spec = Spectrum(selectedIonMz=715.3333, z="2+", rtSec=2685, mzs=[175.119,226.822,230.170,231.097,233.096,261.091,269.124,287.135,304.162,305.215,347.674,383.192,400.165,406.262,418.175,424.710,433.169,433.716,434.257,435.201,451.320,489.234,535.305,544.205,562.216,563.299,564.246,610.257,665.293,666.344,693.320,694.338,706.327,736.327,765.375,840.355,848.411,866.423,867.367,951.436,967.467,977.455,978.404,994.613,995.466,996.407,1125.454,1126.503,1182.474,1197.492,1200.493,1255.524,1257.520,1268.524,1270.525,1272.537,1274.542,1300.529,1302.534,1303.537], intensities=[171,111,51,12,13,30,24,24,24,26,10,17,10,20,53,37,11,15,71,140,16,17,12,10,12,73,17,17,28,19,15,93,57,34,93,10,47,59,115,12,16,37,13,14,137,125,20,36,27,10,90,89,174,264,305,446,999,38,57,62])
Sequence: (tmtpro)-EEMATEMER (confident, 99%)
Mods: a TMTpro tag on the N-terminus | Theoretical neutral mass: 1428.6550 Da | Precursor error: -2.0 ppm | Explained intensity: 34% | Bonds covered: 8 of 8 | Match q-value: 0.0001 | Neutral mass: 1428.652 Da
Explained peaks:
y1	175.119
y2	304.162
y3	435.201
y4	564.246
y5	665.293
y6	736.327
y7	867.367
y8	996.407
b1	434.257
b2	563.299
b3	694.338
b4	765.375
b5	866.423
b6	995.466
b7	1126.503
y2-NH3	287.135
y3-NH3	418.175
y8-H2O	978.404
b5-H2O	848.411
b6-H2O	977.455
a1	406.262
a2	535.305
a3	666.344
a6	967.467
precursor-H2O++	706.327
intact tag	305.215

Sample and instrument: The digesting enzyme was trypsin. MS/MS acquired on Orbitrap Fusion Lumos.